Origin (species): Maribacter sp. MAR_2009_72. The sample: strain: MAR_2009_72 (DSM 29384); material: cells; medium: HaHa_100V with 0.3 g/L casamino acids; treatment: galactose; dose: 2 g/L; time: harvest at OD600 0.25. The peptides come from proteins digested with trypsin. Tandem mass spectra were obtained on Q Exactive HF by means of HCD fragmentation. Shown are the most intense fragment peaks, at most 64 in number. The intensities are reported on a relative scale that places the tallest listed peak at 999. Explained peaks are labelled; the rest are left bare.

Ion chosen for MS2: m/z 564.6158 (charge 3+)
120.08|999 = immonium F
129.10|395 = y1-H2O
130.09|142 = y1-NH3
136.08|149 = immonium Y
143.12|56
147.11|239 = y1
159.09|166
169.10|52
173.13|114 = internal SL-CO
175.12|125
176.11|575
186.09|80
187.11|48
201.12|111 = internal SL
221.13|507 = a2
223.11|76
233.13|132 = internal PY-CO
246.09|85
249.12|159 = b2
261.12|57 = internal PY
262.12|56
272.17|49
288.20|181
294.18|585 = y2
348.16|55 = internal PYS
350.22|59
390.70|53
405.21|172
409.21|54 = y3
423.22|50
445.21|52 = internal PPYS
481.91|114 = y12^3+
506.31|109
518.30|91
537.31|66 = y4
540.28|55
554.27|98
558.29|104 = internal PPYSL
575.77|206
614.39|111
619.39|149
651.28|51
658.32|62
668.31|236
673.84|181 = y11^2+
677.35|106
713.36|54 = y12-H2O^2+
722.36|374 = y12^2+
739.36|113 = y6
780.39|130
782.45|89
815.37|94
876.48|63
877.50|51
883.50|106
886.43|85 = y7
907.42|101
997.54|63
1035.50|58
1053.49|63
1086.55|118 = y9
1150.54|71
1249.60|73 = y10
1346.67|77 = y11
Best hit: FTPPYSLFSDKDFK (99%)
Theoretical neutral mass: 1690.8243 Da
Precursor mass error: +0.8 ppm
Bonds covered: 10 of 13
Neutral mass: 1690.826 Da
Order not shown by the fragments: F1-T2, S6-L7, S9-D10